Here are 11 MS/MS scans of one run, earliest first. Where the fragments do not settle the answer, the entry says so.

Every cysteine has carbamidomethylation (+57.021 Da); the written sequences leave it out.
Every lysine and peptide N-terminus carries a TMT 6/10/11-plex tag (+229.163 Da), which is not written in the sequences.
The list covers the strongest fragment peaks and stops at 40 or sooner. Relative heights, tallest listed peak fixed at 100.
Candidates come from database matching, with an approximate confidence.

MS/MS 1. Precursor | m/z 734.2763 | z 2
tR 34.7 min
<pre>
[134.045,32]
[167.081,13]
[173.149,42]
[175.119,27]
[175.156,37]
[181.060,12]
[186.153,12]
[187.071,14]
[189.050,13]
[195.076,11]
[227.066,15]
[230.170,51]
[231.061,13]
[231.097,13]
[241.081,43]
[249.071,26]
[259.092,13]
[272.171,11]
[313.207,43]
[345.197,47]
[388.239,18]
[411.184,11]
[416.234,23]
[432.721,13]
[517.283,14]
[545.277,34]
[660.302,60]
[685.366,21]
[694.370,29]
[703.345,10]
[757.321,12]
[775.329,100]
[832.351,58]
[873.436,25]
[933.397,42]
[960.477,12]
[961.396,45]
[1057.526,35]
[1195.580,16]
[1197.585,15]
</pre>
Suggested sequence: DAEDDGEEEDD (confident)
Mods: only the fixed ones
Calculated mass: 1466.5372 Da
Precursor mass error: +0.6 ppm
Matched intensity: 61%
Backbone bonds with an ion: 9 of 10
Protein: Acidic leucine-rich nuclear phosphoprotein 32 family member E (ANP32E, Q9BTT0)
Peaks accounted for:
<pre>
[134.045,32] y1+
[167.081,13] unknown
[173.149,42] unknown
[175.119,27] unknown
[175.156,37] unknown
[181.060,12] unknown
[186.153,12] unknown
[187.071,14] internal GE
[189.050,13] unknown
[195.076,11] unknown
[227.066,15] unknown
[230.170,51] tag ion
[231.061,13] y2-H2O+
[231.097,13] internal EE-CO
[241.081,43] internal EE-H2O
[249.071,26] y2+
[259.092,13] internal EE
[272.171,11] unknown
[313.207,43] unknown
[345.197,47] b1+
[388.239,18] a2+
[411.184,11] unknown
[416.234,23] b2+
[432.721,13] unknown
[517.283,14] a3+
[545.277,34] b3+
[660.302,60] b4+
[685.366,21] unknown
[694.370,29] unknown
[703.345,10] unknown
[757.321,12] b5-H2O+
[775.329,100] b5+
[832.351,58] b6+
[873.436,25] unknown
[933.397,42] a7+
[960.477,12] unknown
[961.396,45] b7+
[1057.526,35] unknown
[1195.580,16] unknown
[1197.585,15] unknown
</pre>

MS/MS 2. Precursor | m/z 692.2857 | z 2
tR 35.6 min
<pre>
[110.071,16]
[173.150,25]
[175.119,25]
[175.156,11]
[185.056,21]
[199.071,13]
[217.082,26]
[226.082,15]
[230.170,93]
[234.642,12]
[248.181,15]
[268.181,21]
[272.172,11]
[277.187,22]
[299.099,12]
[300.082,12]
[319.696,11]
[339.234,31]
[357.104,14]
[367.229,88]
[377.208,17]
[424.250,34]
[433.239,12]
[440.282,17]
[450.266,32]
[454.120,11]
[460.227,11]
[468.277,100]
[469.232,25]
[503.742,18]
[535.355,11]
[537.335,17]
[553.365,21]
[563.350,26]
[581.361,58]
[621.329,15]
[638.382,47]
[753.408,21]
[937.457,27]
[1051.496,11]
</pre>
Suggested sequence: HTLGDS[Phospho]DNES (probable) / HTLGDSDNES[Phospho] (unlikely)
Mods: phosphorylation on S6
Calculated mass: 1382.5554 Da
Precursor mass error: +1.0 ppm
Matched intensity: 64%
Backbone bonds with an ion: 5 of 9
Protein: Ferritin heavy chain (FTH1, P02794)
Peaks accounted for, assuming the first:
<pre>
[110.071,16] imm H
[173.150,25] unknown
[175.119,25] unknown
[175.156,11] unknown
[185.056,21] unknown
[199.071,13] unknown
[217.082,26] y2-H2O+
[226.082,15] unknown
[230.170,93] tag ion
[234.642,12] unknown
[248.181,15] unknown
[268.181,21] unknown
[272.172,11] unknown
[277.187,22] unknown
[299.099,12] unknown
[300.082,12] unknown
[319.696,11] unknown
[339.234,31] a1+
[357.104,14] unknown
[367.229,88] b1+
[377.208,17] b5++
[424.250,34] unknown
[433.239,12] unknown
[440.282,17] a2+
[450.266,32] b2-H2O+
[454.120,11] unknown
[460.227,11] unknown
[468.277,100] b2+
[469.232,25] b7-H3PO4++
[503.742,18] unknown
[535.355,11] unknown
[537.335,17] unknown
[553.365,21] a3+
[563.350,26] b3-H2O+
[581.361,58] b3+
[621.329,15] unknown
[638.382,47] b4+
[753.408,21] b5+
[937.457,27] b7-H3PO4+
[1051.496,11] b8-H3PO4+
</pre>

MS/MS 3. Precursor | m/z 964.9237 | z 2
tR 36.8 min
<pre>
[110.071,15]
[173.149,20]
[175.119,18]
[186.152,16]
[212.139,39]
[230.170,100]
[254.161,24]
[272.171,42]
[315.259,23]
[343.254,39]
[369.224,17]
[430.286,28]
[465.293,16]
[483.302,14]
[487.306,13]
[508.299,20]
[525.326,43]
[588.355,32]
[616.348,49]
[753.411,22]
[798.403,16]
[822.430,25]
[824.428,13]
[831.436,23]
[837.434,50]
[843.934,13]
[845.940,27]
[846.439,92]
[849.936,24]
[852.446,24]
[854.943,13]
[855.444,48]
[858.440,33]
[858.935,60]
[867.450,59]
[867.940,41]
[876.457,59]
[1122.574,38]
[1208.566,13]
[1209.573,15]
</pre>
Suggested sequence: LSGEHSES[Phospho]ST[Phospho]PRPR (possible) / LSGEHS[Phospho]ESST[Phospho]PRPR (unlikely) / LSGEHSESS[Phospho]T[Phospho]PRPR (unlikely)
Protein: Pogo transposable element with ZNF domain (POGZ, Q7Z3K3)
Peaks accounted for, assuming the first:
<pre>
[110.071,15] imm H
[173.149,20] unknown
[175.119,18] y1+
[186.152,16] unknown
[212.139,39] unknown
[230.170,100] tag ion
[254.161,24] y2-H2O+
[272.171,42] y2+
[315.259,23] a1+
[343.254,39] b1+
[369.224,17] unknown
[430.286,28] b2+
[465.293,16] unknown
[483.302,14] unknown
[487.306,13] b3+
[508.299,20] y4-NH3+
[525.326,43] y4+
[588.355,32] a4+
[616.348,49] b4+
[753.411,22] b5+
[798.403,16] unknown
[822.430,25] b6-H2O+
[824.428,13] unknown
[831.436,23] unknown
[837.434,50] unknown
[843.934,13] unknown
[845.940,27] unknown
[846.439,92] unknown
[849.936,24] unknown
[852.446,24] unknown
[854.943,13] unknown
[855.444,48] unknown
[858.440,33] unknown
[858.935,60] unknown
[867.450,59] unknown
[867.940,41] unknown
[876.457,59] unknown
[1122.574,38] unknown
[1208.566,13] unknown
[1209.573,15] unknown
</pre>

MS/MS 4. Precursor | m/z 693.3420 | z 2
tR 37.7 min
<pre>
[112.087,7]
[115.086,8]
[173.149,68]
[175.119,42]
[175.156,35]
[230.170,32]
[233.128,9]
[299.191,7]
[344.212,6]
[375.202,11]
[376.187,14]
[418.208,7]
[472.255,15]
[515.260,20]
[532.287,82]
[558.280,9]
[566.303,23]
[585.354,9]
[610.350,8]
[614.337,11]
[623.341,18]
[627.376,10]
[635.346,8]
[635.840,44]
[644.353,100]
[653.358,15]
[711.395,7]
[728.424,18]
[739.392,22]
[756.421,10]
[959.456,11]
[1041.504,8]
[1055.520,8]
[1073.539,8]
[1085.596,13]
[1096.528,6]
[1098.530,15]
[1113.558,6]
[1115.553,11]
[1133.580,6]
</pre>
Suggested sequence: NPNPSPT[Phospho]PPR (probable) / NPNPS[Phospho]PTPPR (unlikely)
Mods: phosphorylation on T7
Calculated mass: 1384.6703 Da
Precursor mass error: -0.6 ppm
Matched intensity: 29%
Backbone bonds with an ion: 3 of 9
Protein: Histone acetyltransferase KAT2B (KAT2B, Q92831)
Peaks accounted for, assuming the first:
<pre>
[112.087,7] imm R-NH3
[115.086,8] unknown
[173.149,68] unknown
[175.119,42] y1+
[175.156,35] unknown
[230.170,32] tag ion
[233.128,9] unknown
[299.191,7] unknown
[344.212,6] b1+
[375.202,11] unknown
[376.187,14] unknown
[418.208,7] unknown
[472.255,15] unknown
[515.260,20] unknown
[532.287,82] unknown
[558.280,9] unknown
[566.303,23] unknown
[585.354,9] unknown
[610.350,8] unknown
[614.337,11] unknown
[623.341,18] unknown
[627.376,10] unknown
[635.346,8] b4-NH3+
[635.840,44] unknown
[644.353,100] p-H3PO4++
[653.358,15] unknown
[711.395,7] a5+
[728.424,18] unknown
[739.392,22] b5+
[756.421,10] unknown
[959.456,11] unknown
[1041.504,8] unknown
[1055.520,8] unknown
[1073.539,8] unknown
[1085.596,13] unknown
[1096.528,6] unknown
[1098.530,15] unknown
[1113.558,6] unknown
[1115.553,11] unknown
[1133.580,6] unknown
</pre>

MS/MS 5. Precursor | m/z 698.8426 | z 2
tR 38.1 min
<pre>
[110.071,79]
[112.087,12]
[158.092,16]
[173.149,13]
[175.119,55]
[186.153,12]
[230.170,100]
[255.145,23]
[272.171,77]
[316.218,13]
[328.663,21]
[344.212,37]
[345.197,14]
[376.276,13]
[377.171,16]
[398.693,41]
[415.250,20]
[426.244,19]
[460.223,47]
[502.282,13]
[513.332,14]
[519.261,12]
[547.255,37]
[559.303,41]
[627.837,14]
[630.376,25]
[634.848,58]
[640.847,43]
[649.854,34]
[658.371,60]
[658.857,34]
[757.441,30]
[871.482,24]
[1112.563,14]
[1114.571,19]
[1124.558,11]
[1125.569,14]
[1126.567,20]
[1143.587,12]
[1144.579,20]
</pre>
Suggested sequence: NASGVVNSS[Phospho]PR (probable) / NASGVVNS[Phospho]SPR (unlikely)
Mods: phosphorylation on S9
Calculated mass: 1395.6710 Da
Precursor mass error: -0.3 ppm
Matched intensity: 49%
Backbone bonds with an ion: 9 of 10
Protein: Macoilin (MACO1, Q8N5G2)
Peaks accounted for, assuming the first:
<pre>
[110.071,79] unknown
[112.087,12] imm R-NH3
[158.092,16] y1-NH3+
[173.149,13] unknown
[175.119,55] y1+
[186.153,12] unknown
[230.170,100] tag ion
[255.145,23] y2-NH3+
[272.171,77] y2+
[316.218,13] a1+
[328.663,21] unknown
[344.212,37] b1+
[345.197,14] unknown
[376.276,13] unknown
[377.171,16] unknown
[398.693,41] unknown
[415.250,20] b2+
[426.244,19] unknown
[460.223,47] unknown
[502.282,13] b3+
[513.332,14] unknown
[519.261,12] unknown
[547.255,37] unknown
[559.303,41] b4+
[627.837,14] unknown
[630.376,25] a5+
[634.848,58] unknown
[640.847,43] unknown
[649.854,34] p-H3PO4++
[658.371,60] b5+
[658.857,34] unknown
[757.441,30] b6+
[871.482,24] b7+
[1112.563,14] unknown
[1114.571,19] unknown
[1124.558,11] unknown
[1125.569,14] unknown
[1126.567,20] unknown
[1143.587,12] unknown
[1144.579,20] unknown
</pre>

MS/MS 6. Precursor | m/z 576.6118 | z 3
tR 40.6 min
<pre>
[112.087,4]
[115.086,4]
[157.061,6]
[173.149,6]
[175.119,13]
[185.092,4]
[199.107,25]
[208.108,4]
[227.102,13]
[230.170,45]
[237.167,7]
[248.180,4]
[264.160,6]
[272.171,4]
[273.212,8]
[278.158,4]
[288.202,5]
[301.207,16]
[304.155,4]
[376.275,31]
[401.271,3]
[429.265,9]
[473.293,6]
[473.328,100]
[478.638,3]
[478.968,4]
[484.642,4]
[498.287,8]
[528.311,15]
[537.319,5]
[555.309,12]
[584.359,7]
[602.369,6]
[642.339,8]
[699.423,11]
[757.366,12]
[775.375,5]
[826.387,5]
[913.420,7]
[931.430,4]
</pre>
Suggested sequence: AQS[Phospho]GSDSSPEPK (possible) / AQSGSDSS[Phospho]PEPK (unlikely) / AQSGSDS[Phospho]SPEPK (unlikely)
Protein: Serine/arginine repetitive matrix protein 2 (SRRM2, Q9UQ35)
Peaks accounted for, assuming the first:
<pre>
[112.087,4] unknown
[115.086,4] unknown
[157.061,6] unknown
[173.149,6] unknown
[175.119,13] unknown
[185.092,4] internal SP
[199.107,25] internal PE-CO
[208.108,4] unknown
[227.102,13] internal PE
[230.170,45] tag ion
[237.167,7] y2++
[248.180,4] unknown
[264.160,6] unknown
[272.171,4] unknown
[273.212,8] a1+
[278.158,4] unknown
[288.202,5] unknown
[301.207,16] b1+
[304.155,4] unknown
[376.275,31] y1+
[401.271,3] a2+
[429.265,9] b2+
[473.293,6] unknown
[473.328,100] y2+
[478.638,3] unknown
[478.968,4] unknown
[484.642,4] unknown
[498.287,8] b3-H3PO4+
[528.311,15] unknown
[537.319,5] unknown
[555.309,12] b4-H3PO4+
[584.359,7] y3-H2O+
[602.369,6] y3+
[642.339,8] b5-H3PO4+
[699.423,11] y4+
[757.366,12] b6-H3PO4+
[775.375,5] unknown
[826.387,5] unknown
[913.420,7] unknown
[931.430,4] b8-H3PO4+
</pre>

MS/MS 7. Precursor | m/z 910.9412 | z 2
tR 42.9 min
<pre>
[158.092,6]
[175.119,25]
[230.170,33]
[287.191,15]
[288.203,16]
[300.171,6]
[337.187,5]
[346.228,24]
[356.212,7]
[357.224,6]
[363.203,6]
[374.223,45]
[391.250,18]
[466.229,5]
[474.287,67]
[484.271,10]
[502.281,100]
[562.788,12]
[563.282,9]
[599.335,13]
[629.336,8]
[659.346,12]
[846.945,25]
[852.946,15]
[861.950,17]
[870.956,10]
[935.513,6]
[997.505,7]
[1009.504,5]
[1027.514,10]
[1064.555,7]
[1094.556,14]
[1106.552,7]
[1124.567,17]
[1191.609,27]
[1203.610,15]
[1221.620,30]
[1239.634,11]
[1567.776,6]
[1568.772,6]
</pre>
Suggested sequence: GSQPPPAAESQSS[Phospho]LR (probable) / GSQPPPAAESQS[Phospho]SLR (unlikely) / GSQPPPAAES[Phospho]QSSLR (unlikely)
Mods: phosphorylation on S13
Calculated mass: 1819.8668 Da
Precursor mass error: +0.5 ppm
Matched intensity: 74%
Backbone bonds with an ion: 8 of 14
Protein: Band 4.1-like protein 2 (EPB41L2, O43491)
Peaks accounted for, assuming the first:
<pre>
[158.092,6] y1-NH3+
[175.119,25] y1+
[230.170,33] tag ion
[287.191,15] b1+
[288.203,16] y2+
[300.171,6] unknown
[337.187,5] internal PPAA
[346.228,24] a2+
[356.212,7] b2-H2O+
[357.224,6] y3-H3PO4+
[363.203,6] internal PPPA
[374.223,45] b2+
[391.250,18] unknown
[466.229,5] internal PPAAE
[474.287,67] a3+
[484.271,10] b3-H2O+
[502.281,100] b3+
[562.788,12] y11-H3PO4++
[563.282,9] internal PPPAAE
[599.335,13] b4+
[629.336,8] unknown
[659.346,12] y6-H3PO4+
[846.945,25] unknown
[852.946,15] unknown
[861.950,17] p-H3PO4++
[870.956,10] unknown
[935.513,6] b8+
[997.505,7] unknown
[1009.504,5] unknown
[1027.514,10] y10-H3PO4+
[1064.555,7] b9+
[1094.556,14] unknown
[1106.552,7] unknown
[1124.567,17] y11-H3PO4+
[1191.609,27] unknown
[1203.610,15] unknown
[1221.620,30] y12-H3PO4+
[1239.634,11] unknown
[1567.776,6] unknown
[1568.772,6] unknown
</pre>

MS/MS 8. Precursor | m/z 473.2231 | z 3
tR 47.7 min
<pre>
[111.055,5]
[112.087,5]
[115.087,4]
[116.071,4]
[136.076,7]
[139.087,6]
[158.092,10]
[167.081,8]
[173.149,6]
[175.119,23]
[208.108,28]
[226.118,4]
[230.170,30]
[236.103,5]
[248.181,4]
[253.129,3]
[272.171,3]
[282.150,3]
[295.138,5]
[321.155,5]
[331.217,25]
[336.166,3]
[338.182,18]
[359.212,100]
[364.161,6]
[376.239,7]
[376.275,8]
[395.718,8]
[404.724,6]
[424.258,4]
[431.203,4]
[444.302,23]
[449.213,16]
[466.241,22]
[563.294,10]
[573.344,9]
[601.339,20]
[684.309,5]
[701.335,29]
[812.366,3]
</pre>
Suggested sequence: EIESS[Phospho]PQYR (likely) / EIES[Phospho]SPQYR (unlikely)
Protein: Ataxin-2-like protein (ATXN2L, Q8WWM7)
Peaks accounted for, assuming the first:
<pre>
[111.055,5] unknown
[112.087,5] imm R-NH3
[115.087,4] unknown
[116.071,4] unknown
[136.076,7] imm Y
[139.087,6] unknown
[158.092,10] y1-NH3+
[167.081,8] unknown
[173.149,6] unknown
[175.119,23] y1+
[208.108,28] unknown
[226.118,4] internal PQ
[230.170,30] tag ion
[236.103,5] unknown
[248.181,4] unknown
[253.129,3] unknown
[272.171,3] unknown
[282.150,3] y4++
[295.138,5] unknown
[321.155,5] y2-NH3+
[331.217,25] a1+
[336.166,3] unknown
[338.182,18] y2+
[359.212,100] b1+
[364.161,6] unknown
[376.239,7] unknown
[376.275,8] unknown
[395.718,8] unknown
[404.724,6] unknown
[424.258,4] unknown
[431.203,4] unknown
[444.302,23] a2+
[449.213,16] y3-NH3+
[466.241,22] y3+
[563.294,10] y4+
[573.344,9] a3+
[601.339,20] b3+
[684.309,5] unknown
[701.335,29] unknown
[812.366,3] unknown
</pre>

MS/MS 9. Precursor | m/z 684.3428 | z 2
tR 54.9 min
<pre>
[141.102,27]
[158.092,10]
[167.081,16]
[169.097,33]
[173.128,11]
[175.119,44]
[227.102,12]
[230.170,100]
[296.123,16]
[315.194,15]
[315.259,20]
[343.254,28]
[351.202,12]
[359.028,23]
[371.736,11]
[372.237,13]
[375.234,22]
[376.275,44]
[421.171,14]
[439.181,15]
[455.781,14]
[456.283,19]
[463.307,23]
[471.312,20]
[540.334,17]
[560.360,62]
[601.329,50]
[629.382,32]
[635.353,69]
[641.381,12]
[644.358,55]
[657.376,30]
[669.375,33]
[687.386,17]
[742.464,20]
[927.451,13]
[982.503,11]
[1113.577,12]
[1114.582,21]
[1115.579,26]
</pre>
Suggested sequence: LQS[Phospho]EPESIR (confident)
Mods: phosphorylation on S3
Calculated mass: 1366.6697 Da
Precursor mass error: +1.0 ppm
Matched intensity: 42%
Backbone bonds with an ion: 5 of 8
Protein: Clathrin light chain A (CLTA, P09496)
Peaks accounted for:
<pre>
[141.102,27] unknown
[158.092,10] y1-NH3+
[167.081,16] unknown
[169.097,33] unknown
[173.128,11] unknown
[175.119,44] y1+
[227.102,12] unknown
[230.170,100] tag ion
[296.123,16] unknown
[315.194,15] unknown
[315.259,20] a1+
[343.254,28] b1+
[351.202,12] unknown
[359.028,23] unknown
[371.736,11] unknown
[372.237,13] unknown
[375.234,22] y3+
[376.275,44] unknown
[421.171,14] unknown
[439.181,15] unknown
[455.781,14] unknown
[456.283,19] unknown
[463.307,23] unknown
[471.312,20] b2+
[540.334,17] b3-H3PO4+
[560.360,62] unknown
[601.329,50] y5+
[629.382,32] unknown
[635.353,69] p-H3PO4++
[641.381,12] unknown
[644.358,55] unknown
[657.376,30] unknown
[669.375,33] b4-H3PO4+
[687.386,17] unknown
[742.464,20] unknown
[927.451,13] y8-H3PO4+
[982.503,11] b7-H3PO4+
[1113.577,12] unknown
[1114.582,21] unknown
[1115.579,26] unknown
</pre>

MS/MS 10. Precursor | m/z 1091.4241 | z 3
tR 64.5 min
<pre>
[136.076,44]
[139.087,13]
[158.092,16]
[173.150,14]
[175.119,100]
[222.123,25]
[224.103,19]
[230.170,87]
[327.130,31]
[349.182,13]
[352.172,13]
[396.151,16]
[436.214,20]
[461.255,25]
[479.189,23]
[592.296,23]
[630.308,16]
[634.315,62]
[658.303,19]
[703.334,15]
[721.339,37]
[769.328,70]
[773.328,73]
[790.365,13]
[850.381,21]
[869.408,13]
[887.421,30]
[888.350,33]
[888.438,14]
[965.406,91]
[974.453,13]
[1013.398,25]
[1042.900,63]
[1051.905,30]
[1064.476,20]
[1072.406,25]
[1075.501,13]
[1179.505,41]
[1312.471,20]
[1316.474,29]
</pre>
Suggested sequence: SGSMEEDVDTS[Phospho]PGGDYYTSPSS[Phospho]PTSSSR (likely) / SGSMEEDVDTSPGGDY[Phospho]YTSPSS[Phospho]PTSSSR (unlikely) / SGSMEEDVDT[Phospho]SPGGDYYTSPSS[Phospho]PTSSSR (unlikely) / SGSMEEDVDTSPGGDYY[Phospho]TSPSS[Phospho]PTSSSR (unlikely)
Protein: Nuclear factor 1 C-type (NFIC, P08651)
Peaks accounted for, assuming the first:
<pre>
[136.076,44] imm Y
[139.087,13] unknown
[158.092,16] y1-NH3+
[173.150,14] unknown
[175.119,100] y1+
[222.123,25] unknown
[224.103,19] unknown
[230.170,87] tag ion
[327.130,31] internal PGGD
[349.182,13] y3+
[352.172,13] y7-H3PO4++
[396.151,16] unknown
[436.214,20] y4+
[461.255,25] b3+
[479.189,23] unknown
[592.296,23] b4+
[630.308,16] unknown
[634.315,62] y6+
[658.303,19] unknown
[703.334,15] b5-H2O+
[721.339,37] b5+
[769.328,70] unknown
[773.328,73] unknown
[790.365,13] y8-H3PO4+
[850.381,21] b6+
[869.408,13] unknown
[887.421,30] y9-H3PO4+
[888.350,33] y8+
[888.438,14] unknown
[965.406,91] b7+
[974.453,13] y10-H3PO4+
[1013.398,25] unknown
[1042.900,63] unknown
[1051.905,30] unknown
[1064.476,20] b8+
[1072.406,25] unknown
[1075.501,13] y11-H3PO4+
[1179.505,41] b9+
[1312.471,20] unknown
[1316.474,29] unknown
</pre>

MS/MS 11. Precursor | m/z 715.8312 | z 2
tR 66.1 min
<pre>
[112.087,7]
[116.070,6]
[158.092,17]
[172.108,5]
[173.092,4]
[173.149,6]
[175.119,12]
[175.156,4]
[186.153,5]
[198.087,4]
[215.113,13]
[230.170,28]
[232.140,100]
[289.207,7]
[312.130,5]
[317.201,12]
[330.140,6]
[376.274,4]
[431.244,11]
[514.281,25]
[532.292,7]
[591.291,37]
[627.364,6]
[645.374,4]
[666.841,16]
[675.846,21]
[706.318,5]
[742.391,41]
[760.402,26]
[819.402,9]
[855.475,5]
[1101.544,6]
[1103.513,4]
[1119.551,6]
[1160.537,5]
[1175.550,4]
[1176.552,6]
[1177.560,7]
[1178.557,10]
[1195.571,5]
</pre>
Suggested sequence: SNT[Phospho]LDIMDGR (confident)
Mods: phosphorylation on T3
Calculated mass: 1429.6475 Da
Precursor mass error: +0.2 ppm
Matched intensity: 71%
Backbone bonds with an ion: 7 of 9
Protein: Protein furry homolog-like (FRYL, O94915)
Peaks accounted for:
<pre>
[112.087,7] imm R-NH3
[116.070,6] unknown
[158.092,17] y1-NH3+
[172.108,5] unknown
[173.092,4] unknown
[173.149,6] unknown
[175.119,12] y1+
[175.156,4] unknown
[186.153,5] unknown
[198.087,4] unknown
[215.113,13] y2-NH3+
[230.170,28] tag ion
[232.140,100] y2+
[289.207,7] a1+
[312.130,5] unknown
[317.201,12] b1+
[330.140,6] y3-NH3+
[376.274,4] unknown
[431.244,11] b2+
[514.281,25] b3-H3PO4+
[532.292,7] unknown
[591.291,37] y5+
[627.364,6] b4-H3PO4+
[645.374,4] unknown
[666.841,16] p-H3PO4++
[675.846,21] unknown
[706.318,5] y6+
[742.391,41] b5-H3PO4+
[760.402,26] unknown
[819.402,9] y7+
[855.475,5] b6-H3PO4+
[1101.544,6] b8-H3PO4+
[1103.513,4] unknown
[1119.551,6] unknown
[1160.537,5] unknown
[1175.550,4] unknown
[1176.552,6] unknown
[1177.560,7] unknown
[1178.557,10] unknown
[1195.571,5] unknown
</pre>

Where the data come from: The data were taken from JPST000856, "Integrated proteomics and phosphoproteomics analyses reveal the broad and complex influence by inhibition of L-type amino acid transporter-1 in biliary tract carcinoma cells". Source species: Homo sapiens. The sample: strain: KKU-055; material: biliary tract cancer cells; extract: IMAC phosphopeptide enrichment. The digesting enzyme was trypsin. MS instrument: Q Exactive.